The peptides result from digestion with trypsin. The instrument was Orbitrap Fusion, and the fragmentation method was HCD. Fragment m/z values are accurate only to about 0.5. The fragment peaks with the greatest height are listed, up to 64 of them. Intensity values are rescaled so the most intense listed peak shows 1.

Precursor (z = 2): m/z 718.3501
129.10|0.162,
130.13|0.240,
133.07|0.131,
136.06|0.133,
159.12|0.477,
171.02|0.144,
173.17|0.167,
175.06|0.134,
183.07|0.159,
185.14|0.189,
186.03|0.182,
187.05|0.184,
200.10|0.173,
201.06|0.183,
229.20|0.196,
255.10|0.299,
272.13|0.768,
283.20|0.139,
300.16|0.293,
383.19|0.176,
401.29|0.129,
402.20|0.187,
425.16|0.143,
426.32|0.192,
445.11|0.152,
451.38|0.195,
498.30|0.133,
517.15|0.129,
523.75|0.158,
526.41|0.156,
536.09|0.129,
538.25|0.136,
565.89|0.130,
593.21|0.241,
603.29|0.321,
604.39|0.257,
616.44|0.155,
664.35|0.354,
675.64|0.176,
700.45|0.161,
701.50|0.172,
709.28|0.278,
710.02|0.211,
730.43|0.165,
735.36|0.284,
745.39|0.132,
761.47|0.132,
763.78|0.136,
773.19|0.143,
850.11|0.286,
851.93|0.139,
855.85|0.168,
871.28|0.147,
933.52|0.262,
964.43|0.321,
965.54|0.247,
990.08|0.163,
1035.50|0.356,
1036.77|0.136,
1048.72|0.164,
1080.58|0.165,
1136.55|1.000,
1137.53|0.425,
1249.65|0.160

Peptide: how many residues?
A total of 13 residues.

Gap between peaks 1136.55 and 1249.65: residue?
Observed difference: 113.10. Matching residue: leucine or isoleucine (L/I). Residue mass: 113.08.

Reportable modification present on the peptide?
Nope.

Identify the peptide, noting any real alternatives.
WLTANDAAGDFVR
Conf.: 99%

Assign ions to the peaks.
175.06 y_1
272.13 a_2
300.16 b_2
383.19 b_3-18
401.29 b_3
593.21 y_5
664.35 y_6
709.28 precursor-18(2+)
735.36 y_7
964.43 y_9
965.54 y_9 M+1
1035.50 y_10
1136.55 y_11
1137.53 y_11 M+1
1249.65 y_12